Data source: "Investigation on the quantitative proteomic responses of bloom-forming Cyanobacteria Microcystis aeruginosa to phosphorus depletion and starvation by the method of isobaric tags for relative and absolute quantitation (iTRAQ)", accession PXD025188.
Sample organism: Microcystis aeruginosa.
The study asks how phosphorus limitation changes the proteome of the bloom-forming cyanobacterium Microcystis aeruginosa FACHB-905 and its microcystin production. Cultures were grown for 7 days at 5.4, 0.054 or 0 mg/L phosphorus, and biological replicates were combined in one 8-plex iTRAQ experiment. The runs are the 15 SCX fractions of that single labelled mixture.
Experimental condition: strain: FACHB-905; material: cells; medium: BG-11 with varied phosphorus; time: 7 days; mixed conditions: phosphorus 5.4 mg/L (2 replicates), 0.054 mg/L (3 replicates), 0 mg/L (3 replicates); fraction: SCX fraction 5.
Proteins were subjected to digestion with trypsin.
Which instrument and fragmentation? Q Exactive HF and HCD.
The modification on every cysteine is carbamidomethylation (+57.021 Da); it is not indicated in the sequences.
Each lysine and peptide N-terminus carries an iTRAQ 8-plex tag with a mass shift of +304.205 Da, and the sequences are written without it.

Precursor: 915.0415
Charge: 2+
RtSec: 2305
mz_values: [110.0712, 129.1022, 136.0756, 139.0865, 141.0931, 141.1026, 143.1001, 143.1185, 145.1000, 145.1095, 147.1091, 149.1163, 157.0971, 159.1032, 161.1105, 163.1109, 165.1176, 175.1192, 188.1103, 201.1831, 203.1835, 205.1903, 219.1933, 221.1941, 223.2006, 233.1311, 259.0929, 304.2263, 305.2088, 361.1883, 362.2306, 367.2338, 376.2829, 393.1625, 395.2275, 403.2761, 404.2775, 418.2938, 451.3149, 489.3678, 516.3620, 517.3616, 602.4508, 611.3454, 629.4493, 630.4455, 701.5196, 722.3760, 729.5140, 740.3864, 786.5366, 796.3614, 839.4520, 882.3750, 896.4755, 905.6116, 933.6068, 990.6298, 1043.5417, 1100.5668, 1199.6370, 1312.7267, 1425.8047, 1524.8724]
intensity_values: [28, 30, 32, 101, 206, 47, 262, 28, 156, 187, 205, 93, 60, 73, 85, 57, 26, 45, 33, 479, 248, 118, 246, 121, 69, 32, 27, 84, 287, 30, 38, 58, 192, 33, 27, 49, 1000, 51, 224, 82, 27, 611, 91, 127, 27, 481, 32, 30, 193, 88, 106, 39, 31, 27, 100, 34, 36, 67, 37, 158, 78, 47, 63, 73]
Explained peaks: 451.31: y1, 611.35: y2, 740.39: y3, 839.45: y4, 896.48: y5, 1043.54: y6, 1100.57: y7, 1199.64: y8, 1312.73: y9, 1425.80: y10, 404.28: b1, 517.36: b2, 630.45: b3, 729.51: b4, 786.54: b5, 933.61: b6, 990.63: b7, 722.38: y3-H2O, 376.28: a1, 489.37: a2, 602.45: a3, 701.52: a4, 905.61: a6, 129.10: int(VG-CO), 157.10: int(VG), 305.21: cleaved tag
Rank 1: VLLVGFGVECK
Probability: 99%
Molecular formula: C70[13C]14H141N19[15N]2O21S | Precursor error: -3.1 ppm | Matched intensity: 55% | Backbone bonds with an ion: 10 of 10 | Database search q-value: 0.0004 | Protein match: Chromophore lyase CpcS/CpeS (cpcS, B0JMX0) | Precursor neutral mass: 1828.068 Da